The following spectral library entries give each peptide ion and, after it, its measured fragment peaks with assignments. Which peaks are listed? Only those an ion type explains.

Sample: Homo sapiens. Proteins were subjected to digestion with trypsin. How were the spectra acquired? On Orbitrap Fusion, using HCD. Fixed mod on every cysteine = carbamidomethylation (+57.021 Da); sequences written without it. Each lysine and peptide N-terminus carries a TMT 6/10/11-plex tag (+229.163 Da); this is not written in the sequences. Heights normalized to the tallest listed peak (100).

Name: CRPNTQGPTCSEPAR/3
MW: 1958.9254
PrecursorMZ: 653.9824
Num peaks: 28
175.119 45 y1
212.103 10 int(PN)
230.170 16 intact tag
326.182 40 y3-NH3
343.208 83 y3
459.210 10 y8 2+
493.756 10 b6 2+
522.266 22 b7 2+
529.276 18 b2-NH3
546.304 9 b2
621.311 10 b9 2+
647.980 19 p-H2O 3+
648.307 45 p-NH3 3+
701.331 20 b10 2+
719.314 14 y6
735.836 12 b11-H2O 2+
744.846 20 b11 2+
745.352 22 b11 2+ iso1
800.368 11 b12-H2O 2+
800.859 10 b12-NH3 2+
809.368 100 b12 2+
820.361 22 y7
841.418 14 b5-NH3
893.410 23 b14 2+
917.409 41 y8
969.477 14 b6-NH3
974.436 69 y9
1102.499 12 y10
Probability correct: 0.99

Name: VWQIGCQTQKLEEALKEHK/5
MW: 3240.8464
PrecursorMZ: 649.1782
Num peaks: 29
101.071 7 imm Q
133.043 11 imm C(cam)
230.170 36 intact tag
329.238 18 b1
376.276 30 y1
500.322 7 y4 2+
513.336 8 y2
515.318 26 b2
556.865 8 y5 2+
592.383 12 y6 2+
615.382 9 a3
638.069 15 y10 3+
642.375 12 y3
643.377 100 b3
656.903 20 y7 2+
680.753 16 y11 3+
714.436 34 y12 3+
714.770 53 y12 3+ iso1
721.425 20 y8 2+
756.462 21 b4
757.121 26 y13 3+
757.458 47 y13 3+ iso1
777.967 15 y9 2+
810.464 22 y14 3+
813.483 25 b5
829.473 60 y15 3+
867.170 9 y16 3+
867.503 18 b16 3+
973.513 7 b6
Probability correct: 0.99

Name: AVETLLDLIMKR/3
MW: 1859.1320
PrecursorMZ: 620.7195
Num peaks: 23
175.119 25 y1
230.170 49 intact tag
301.206 13 b1
388.754 5 y4 2+
445.296 100 y5 2+
529.317 12 b3
602.371 10 a4
614.718 9 p-H2O 3+
630.366 19 b4
646.391 17 y3-NH3
663.413 7 y3
666.416 11 y9 2+
730.944 11 y10 2+
743.449 24 b5
759.477 10 y4-NH3
776.500 6 y4
780.475 12 y11 2+
843.509 17 b11 2+
856.534 12 b6
971.560 68 b7
1004.613 9 y6
1084.637 9 b8
1117.695 6 y7
Probability correct: 0.99

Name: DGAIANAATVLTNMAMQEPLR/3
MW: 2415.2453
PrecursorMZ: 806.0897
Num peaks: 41
158.092 4 y1-NH3
173.128 5 int(TV-CO)
175.119 17 y1
186.087 23 int(AN)
201.123 6 int(TV)
215.139 5 int(LT)
216.097 6 int(TN)
230.169 5 intact tag
368.229 10 y3-NH3
385.255 46 y3
473.255 22 b3
514.298 25 y4
586.340 73 b4
625.333 4 y5-NH3
642.358 28 y5
657.377 65 b5
771.421 75 b6
773.398 46 y6
814.465 4 a7
842.458 45 b7
844.435 80 y7
885.501 4 a8
913.494 39 b8
975.476 37 y8
996.532 78 b9-H2O
1014.543 38 b9
1072.495 9 y9-NH3
1085.617 4 a10
1089.518 65 y9
1095.600 17 b10-H2O
1113.611 21 b10
1173.544 14 y10-NH3
1190.565 100 y10
1226.696 9 b11
1285.638 8 y11-H2O
1286.633 14 y11-NH3
1303.648 71 y11
1385.697 5 y12-NH3
1402.720 17 y12
1486.746 8 y13-NH3
1503.764 19 y13
Probability correct: 0.99